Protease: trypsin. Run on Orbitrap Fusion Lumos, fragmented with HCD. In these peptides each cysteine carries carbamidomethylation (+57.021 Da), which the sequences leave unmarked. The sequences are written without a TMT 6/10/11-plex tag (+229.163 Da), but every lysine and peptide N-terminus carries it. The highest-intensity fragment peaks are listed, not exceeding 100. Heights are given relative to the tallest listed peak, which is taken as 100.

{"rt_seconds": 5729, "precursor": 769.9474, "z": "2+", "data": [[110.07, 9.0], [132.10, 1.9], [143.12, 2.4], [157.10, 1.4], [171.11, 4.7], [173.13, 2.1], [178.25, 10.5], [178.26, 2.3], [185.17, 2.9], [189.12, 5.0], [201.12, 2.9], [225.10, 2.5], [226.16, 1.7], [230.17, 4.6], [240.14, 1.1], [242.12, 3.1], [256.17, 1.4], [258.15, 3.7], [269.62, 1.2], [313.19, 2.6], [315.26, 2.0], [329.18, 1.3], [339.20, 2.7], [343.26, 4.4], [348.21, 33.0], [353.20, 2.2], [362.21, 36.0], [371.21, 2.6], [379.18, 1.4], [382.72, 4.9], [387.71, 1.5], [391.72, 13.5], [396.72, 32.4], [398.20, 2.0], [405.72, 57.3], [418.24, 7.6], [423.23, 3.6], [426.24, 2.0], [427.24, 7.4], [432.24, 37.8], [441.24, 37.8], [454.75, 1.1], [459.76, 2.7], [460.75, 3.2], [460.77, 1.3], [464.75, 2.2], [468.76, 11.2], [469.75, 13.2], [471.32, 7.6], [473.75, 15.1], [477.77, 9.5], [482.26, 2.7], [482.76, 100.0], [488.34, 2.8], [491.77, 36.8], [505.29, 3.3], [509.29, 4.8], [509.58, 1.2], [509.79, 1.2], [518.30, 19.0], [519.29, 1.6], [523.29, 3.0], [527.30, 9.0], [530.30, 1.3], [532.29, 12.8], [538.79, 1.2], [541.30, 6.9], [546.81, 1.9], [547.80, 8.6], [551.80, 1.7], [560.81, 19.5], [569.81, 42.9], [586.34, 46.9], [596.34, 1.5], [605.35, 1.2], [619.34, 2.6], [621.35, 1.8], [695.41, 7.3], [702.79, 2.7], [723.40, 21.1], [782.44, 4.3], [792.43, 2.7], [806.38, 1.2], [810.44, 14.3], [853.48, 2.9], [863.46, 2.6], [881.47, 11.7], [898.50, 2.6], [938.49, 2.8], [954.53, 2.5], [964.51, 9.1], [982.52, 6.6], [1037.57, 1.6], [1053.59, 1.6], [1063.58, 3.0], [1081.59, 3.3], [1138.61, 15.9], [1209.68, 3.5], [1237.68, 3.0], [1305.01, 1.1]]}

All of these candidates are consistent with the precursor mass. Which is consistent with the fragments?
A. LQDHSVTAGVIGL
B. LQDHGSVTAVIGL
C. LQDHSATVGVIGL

Option C. Matched ions (b and y): 13 for A, 10 for B and 17 for C.

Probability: 0.99
Interpreted peaks: 132.10: y1+; 189.12: y2+; 343.26: b1+; 471.32: b2+; 586.34: b3+; 723.40: b4+; 810.44: b5+; 881.47: b6+; 441.24: b6++; 982.52: b7+; 491.77: b7++; 1081.59: b8+; 541.30: b8++; 1138.61: b9+; 569.81: b9++; 1237.68: b10+; 619.34: b10++; 171.11: y2-H2O+; 792.43: b5-H2O+; 863.46: b6-H2O+; 432.24: b6-H2O++; 964.51: b7-H2O+; 482.76: b7-H2O++; 1063.58: b8-H2O+; 532.29: b8-H2O++; 560.81: b9-H2O++; 315.26: a1+; 695.41: a4+; 782.44: a5+; 853.48: a6+; 954.53: a7+; 1053.59: a8+; 1209.68: a10+; 157.10: int. VG; 173.13: int. TV-CO; 201.12: int. TV; 225.10: int. HS; 240.14: int. TVG-H2O; 256.17: int. VGV; 258.15: int. TVG; 329.18: int. ATVG; 110.07: Imm-H; 230.17: tag ion